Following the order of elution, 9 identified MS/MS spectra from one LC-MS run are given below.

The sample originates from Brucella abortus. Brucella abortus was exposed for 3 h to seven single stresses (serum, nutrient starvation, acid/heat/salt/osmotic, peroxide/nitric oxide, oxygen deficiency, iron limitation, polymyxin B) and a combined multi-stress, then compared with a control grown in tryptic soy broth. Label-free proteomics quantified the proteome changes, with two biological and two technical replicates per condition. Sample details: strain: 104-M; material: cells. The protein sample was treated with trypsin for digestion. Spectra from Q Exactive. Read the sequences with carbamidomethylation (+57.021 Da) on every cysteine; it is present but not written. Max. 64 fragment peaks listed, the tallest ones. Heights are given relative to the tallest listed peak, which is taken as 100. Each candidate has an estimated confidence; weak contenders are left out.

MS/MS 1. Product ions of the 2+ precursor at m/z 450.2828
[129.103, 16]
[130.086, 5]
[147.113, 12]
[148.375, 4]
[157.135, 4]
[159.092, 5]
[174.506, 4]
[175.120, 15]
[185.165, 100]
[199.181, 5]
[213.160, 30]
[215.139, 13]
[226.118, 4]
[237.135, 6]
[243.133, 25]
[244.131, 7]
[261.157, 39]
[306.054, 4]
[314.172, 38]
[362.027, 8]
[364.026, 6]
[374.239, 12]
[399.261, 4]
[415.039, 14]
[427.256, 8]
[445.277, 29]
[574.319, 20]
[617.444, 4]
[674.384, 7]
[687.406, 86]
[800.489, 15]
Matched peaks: 147.113: y1, 261.157: y2, 374.239: y3, 445.277: y4, 574.319: y5, 687.406: y6, 800.489: y7, 213.160: b2, 129.103: y1-18, 130.086: y1-17, 244.131: y2-17, 185.165: a2, 215.139: int. LE-28, 243.133: int. LE, 314.172: int. LEA, 427.256: int. ILEA
Candidates: {"VILEALNK": "firm"}

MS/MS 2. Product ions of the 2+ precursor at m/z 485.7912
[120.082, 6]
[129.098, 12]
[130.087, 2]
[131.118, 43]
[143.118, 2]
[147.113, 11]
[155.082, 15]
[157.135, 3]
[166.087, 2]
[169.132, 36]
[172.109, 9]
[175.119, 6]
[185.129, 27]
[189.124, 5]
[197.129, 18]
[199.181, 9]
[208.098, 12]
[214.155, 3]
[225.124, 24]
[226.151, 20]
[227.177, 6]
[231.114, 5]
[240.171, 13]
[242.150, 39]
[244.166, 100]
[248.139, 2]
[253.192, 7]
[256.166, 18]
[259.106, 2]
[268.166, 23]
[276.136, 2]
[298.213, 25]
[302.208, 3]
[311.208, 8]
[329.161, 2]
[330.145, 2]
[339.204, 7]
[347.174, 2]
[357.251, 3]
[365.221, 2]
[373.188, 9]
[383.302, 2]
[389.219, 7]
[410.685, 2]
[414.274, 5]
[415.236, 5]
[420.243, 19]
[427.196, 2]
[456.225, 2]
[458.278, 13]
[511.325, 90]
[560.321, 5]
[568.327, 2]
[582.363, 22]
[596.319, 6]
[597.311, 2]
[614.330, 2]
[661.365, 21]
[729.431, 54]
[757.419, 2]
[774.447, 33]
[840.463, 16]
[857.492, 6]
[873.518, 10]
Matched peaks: 147.113: y1, 244.166: y2, 357.251: y3, 414.274: y4, 511.325: y5, 256.166: y5(2+), 582.363: y6, 729.431: y7, 365.221: y7(2+), 857.492: y8, 242.150: b2, 389.219: b3, 614.330: b6, 130.087: y1-17, 840.463: y8-17, 225.124: b2-17, 596.319: b6-18, 214.155: a2, 155.082: int. PG, 248.139: int. QF-28, 268.166: int. PGL, 276.136: int. QF, 339.204: int. APGL, 347.174: int. QFA, 373.188: int. FAPG, 120.082: immonium F
Candidates: {"IQFAPGLPK": "firm"}

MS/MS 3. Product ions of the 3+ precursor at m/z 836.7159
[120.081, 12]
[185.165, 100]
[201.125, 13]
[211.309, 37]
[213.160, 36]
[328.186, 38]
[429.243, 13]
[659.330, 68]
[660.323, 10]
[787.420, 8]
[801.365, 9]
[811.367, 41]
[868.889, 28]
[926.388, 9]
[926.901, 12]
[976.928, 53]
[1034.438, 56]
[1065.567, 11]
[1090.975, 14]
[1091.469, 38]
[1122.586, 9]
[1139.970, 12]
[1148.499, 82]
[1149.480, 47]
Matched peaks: 659.330: y5, 811.367: y13(2+), 868.889: y14(2+), 926.388: y15(2+), 976.928: y16(2+), 1034.438: y17(2+), 1090.975: y18(2+), 1148.499: y19(2+), 213.160: b2, 328.186: b3, 1139.970: y19-17(2+), 185.165: a2
Candidates: {"VIDLDTDDYTSRPNEDSPWNR": "good"}

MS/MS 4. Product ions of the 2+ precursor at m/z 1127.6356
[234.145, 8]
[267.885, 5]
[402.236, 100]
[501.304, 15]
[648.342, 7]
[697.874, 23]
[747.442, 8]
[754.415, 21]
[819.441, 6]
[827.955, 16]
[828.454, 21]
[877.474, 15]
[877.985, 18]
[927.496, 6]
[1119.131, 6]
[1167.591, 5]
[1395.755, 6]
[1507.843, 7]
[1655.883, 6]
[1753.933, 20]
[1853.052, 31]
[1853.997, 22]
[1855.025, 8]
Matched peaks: 234.145: y2, 402.236: y4, 501.304: y5, 747.442: y7, 648.342: b11(2+), 697.874: b12(2+), 1507.843: b13, 754.415: b13(2+), 827.955: b14(2+), 877.474: b15(2+), 1853.052: b16, 819.441: b14-17(2+), 1119.131: prec-17(2+), 828.454: b14(2+) iso1
Candidates: {"KPVATEYHLQQVIFVVPASK": "good"}

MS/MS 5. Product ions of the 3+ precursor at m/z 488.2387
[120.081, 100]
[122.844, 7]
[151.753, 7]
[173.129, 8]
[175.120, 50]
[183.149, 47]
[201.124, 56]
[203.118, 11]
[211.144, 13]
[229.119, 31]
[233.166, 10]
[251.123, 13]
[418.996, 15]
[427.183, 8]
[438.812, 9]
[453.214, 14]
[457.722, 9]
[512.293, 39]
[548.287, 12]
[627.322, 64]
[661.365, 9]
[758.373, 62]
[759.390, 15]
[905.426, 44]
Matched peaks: 175.120: y1, 512.293: y4, 627.322: y5, 758.373: y6, 905.426: y7, 453.214: y7(2+), 427.183: b4-18, 173.129: int. SL-28, 201.124: int. SL, 229.119: int. LD, 120.081: immonium F
Candidates: {"ESLDIFMDTVHR": "good"}

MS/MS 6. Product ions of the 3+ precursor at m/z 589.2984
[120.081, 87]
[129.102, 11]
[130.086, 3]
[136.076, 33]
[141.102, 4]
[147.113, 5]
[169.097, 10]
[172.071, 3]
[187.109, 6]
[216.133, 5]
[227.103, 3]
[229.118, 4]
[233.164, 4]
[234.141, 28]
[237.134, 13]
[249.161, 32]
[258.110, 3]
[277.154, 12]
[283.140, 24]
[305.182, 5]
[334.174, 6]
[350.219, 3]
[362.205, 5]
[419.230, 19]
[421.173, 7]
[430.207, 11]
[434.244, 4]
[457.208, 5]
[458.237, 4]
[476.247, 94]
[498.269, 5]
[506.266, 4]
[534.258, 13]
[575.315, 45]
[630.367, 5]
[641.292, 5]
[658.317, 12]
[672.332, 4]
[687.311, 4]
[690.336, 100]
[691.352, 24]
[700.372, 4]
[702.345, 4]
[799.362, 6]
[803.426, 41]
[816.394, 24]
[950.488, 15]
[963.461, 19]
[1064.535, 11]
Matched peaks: 147.113: y1, 234.141: y2, 305.182: y3, 362.205: y4, 419.230: y5, 476.247: y6, 575.315: y7, 690.336: y8, 803.426: y9, 950.488: y10, 1064.535: y11, 277.154: b2, 334.174: b3, 534.258: b5, 702.345: b7, 816.394: b8, 963.461: b9, 129.102: y1-18, 130.086: y1-17, 216.133: y2-18, 458.237: y6-18, 672.332: y8-18, 799.362: b8-17, 249.161: a2, 141.102: int. PA-28, 169.097: int. PA, 172.071: int. GGG, 227.103: int. EP, 229.118: int. LD, 258.110: int. GAE, 283.140: int. PAN, 421.173: int. YGAE, 430.207: int. PANF, 658.317: int. PANFLD, 120.081: immonium F, 136.076: immonium Y
Candidates: {"LYGAEPANFLDVGGGASK": "firm"}

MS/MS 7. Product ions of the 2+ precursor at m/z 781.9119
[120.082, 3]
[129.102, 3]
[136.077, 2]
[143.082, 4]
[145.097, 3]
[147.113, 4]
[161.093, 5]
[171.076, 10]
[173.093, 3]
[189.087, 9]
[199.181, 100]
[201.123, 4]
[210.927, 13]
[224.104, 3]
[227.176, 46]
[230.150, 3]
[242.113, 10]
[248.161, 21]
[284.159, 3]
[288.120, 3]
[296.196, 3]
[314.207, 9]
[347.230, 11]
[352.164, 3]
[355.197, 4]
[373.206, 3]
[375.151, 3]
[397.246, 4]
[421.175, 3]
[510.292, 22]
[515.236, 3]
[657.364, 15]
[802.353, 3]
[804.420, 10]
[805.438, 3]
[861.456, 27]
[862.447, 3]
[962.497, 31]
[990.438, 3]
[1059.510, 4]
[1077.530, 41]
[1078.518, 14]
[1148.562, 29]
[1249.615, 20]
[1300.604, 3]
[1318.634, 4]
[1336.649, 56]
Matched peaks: 147.113: y1, 248.161: y2, 347.230: y3, 510.292: y4, 657.364: y5, 804.420: y6, 861.456: y7, 962.497: y8, 1077.530: y9, 1148.562: y10, 1249.615: y11, 1336.649: y12, 227.176: b2, 314.207: b3, 129.102: y1-18, 230.150: y2-18, 1059.510: y9-18, 1318.634: y12-18, 296.196: b3-18, 397.246: b4-18, 199.181: a2, 145.097: int. TA-28, 161.093: int. ST-28, 171.076: int. ST-18, 173.093: int. TA, 189.087: int. ST, 201.123: int. LS, 288.120: int. TAD, 352.164: int. GFF, 375.151: int. STAD, 421.175: int. DTGF, 120.082: immonium F, 136.077: immonium Y
Candidates: {"LLSTADTGFFYVTK": "firm"}

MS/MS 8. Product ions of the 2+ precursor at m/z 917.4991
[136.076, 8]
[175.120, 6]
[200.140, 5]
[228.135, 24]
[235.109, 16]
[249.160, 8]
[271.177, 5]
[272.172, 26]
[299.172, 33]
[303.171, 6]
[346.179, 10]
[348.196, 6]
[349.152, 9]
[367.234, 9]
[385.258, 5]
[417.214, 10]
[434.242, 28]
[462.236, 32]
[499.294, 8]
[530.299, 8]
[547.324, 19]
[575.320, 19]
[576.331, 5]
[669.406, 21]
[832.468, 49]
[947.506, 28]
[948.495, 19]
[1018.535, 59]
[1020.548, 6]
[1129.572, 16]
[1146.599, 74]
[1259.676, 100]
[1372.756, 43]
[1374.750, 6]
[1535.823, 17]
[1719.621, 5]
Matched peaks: 175.120: y1, 272.172: y2, 385.258: y3, 669.406: y6, 832.468: y7, 947.506: y8, 1018.535: y9, 1146.599: y10, 1259.676: y11, 1372.756: y12, 1535.823: y13, 228.135: b3, 299.172: b4, 462.236: b5, 575.320: b6, 1129.572: y10-17, 200.140: a3, 271.177: a4, 434.242: a5, 547.324: a6, 235.109: int. AY, 348.196: int. IAY, 136.076: immonium Y
Candidates: {"GGIAYILQADYGLNLPR": "firm"}

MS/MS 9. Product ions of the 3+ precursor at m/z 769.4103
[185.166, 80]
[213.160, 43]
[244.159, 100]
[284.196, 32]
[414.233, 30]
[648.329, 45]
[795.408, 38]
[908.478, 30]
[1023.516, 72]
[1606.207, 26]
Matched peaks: 648.329: y6, 795.408: y7, 908.478: y8, 1023.516: y9, 213.160: b2, 284.196: b3, 185.166: a2
Candidates: {"IVAVTAAMPTGTGLDLFGEAFPK": "good"}